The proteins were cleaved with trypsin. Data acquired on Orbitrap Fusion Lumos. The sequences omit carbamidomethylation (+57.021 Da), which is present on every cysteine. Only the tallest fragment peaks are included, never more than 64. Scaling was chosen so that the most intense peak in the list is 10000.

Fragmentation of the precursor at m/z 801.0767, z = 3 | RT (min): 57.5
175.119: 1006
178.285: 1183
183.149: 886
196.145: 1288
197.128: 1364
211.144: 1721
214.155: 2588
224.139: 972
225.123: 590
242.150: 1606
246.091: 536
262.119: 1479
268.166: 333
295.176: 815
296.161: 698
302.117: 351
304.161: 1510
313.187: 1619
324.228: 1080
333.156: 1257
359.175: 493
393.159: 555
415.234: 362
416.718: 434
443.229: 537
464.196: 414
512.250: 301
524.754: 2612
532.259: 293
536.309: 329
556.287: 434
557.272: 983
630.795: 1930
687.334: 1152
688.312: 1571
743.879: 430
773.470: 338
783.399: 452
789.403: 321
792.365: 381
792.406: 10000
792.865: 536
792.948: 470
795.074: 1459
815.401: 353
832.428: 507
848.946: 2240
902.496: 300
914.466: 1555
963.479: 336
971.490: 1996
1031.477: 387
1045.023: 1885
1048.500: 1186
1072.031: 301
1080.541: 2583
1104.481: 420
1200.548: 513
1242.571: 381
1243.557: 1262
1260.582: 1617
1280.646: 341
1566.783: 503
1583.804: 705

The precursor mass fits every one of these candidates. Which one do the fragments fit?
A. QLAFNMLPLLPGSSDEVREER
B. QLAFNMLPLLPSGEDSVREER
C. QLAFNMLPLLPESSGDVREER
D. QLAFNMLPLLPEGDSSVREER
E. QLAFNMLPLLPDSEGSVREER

QLAFNMLPLLPDSEGSVREER, labeled E. How many b and y ions does each candidate match? 15 for A, 15 for B, 15 for C, 15 for D and 19 for E.

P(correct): 99%
Interpreted peaks: y14^2+ (792.406), y9^2+ (524.754), a2 (214.155), y19^2+ (1080.541), y15^2+ (848.946), y17^2+ (971.490), y11^2+ (630.795), y18^2+ (1045.023), int. LP (211.144), b3 (313.187), y11 (1260.582), b2 (242.150), b6-NH3 (688.312), y16^2+ (914.466), y2 (304.161), int. FN (262.119), parent-H2O^3+ (795.074), y11-NH3 (1243.557), int. AFN (333.156), y9 (1048.500), y12^2+ (687.334), int. LPL (324.228), y1 (175.119), b5-NH3 (557.272), b2-H2O (224.139), int. LP-CO (183.149), b3-H2O (295.176), y14 (1583.804), b3-NH3 (296.161), b2-NH3 (225.123), int. FNM (393.159), b4-NH3 (443.229), int. NM (246.091), y7 (832.428), y14-NH3 (1566.783), int. NML (359.175), y14-H2O^2+ (783.399), b5-H2O (556.287), y7^2+ (416.718), y13^2+ (743.879), int. AFNM (464.196), y9-NH3 (1031.477), y11-H2O (1242.571), y7-NH3 (815.401), int. PLLPD (536.309), y19-NH3^2+ (1072.031)